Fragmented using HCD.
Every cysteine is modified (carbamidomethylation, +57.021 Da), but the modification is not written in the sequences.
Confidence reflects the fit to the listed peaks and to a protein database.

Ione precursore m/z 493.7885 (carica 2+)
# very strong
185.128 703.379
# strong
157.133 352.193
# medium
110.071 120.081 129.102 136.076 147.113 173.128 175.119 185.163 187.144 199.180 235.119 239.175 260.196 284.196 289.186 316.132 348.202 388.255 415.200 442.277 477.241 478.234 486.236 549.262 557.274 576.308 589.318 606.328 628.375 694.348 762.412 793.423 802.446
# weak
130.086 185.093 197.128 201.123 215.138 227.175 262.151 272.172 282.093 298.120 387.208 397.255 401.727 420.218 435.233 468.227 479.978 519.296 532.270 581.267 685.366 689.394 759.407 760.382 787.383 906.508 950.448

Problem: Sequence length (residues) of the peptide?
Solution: Length: 10 residues.

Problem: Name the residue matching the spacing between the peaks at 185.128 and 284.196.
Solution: The residue matching the gap of 99.068 is valine (V), residue mass 99.068.

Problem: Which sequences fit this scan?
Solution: ALVPSMVAAK [99%]

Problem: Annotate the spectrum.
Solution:
m/z 147.113: y1
m/z 289.186: y3
m/z 388.255: y4
m/z 519.296: y5
m/z 606.328: y6
m/z 703.379: y7
m/z 352.193: y7++
m/z 802.446: y8
m/z 401.727: y8++
m/z 185.128: b2
m/z 284.196: b3
m/z 129.102: y1-H2O
m/z 130.086: y1-NH3
m/z 201.123: y2-NH3
m/z 685.366: y7-H2O
m/z 157.133: a2
m/z 185.093: PS internal
m/z 197.128: VP internal
m/z 298.120: PSM-H2O internal
m/z 316.132: PSM internal
m/z 415.200: VPSM internal
m/z 486.236: PSMVA internal
m/z 557.274: PSMVAA internal

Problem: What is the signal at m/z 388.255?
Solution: Ion: y4. m/z: 388.255. Corresponds to the last 4 residues (VAAK), charge 1+.

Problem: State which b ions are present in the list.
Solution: b2 and b3.

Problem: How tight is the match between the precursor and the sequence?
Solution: The error is -0.6 ppm relative to the theoretical m/z of 493.7888.

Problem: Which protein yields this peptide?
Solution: GPI-anchor transamidase component PIGT (PIGT, Q969N2), residues 473 to 482.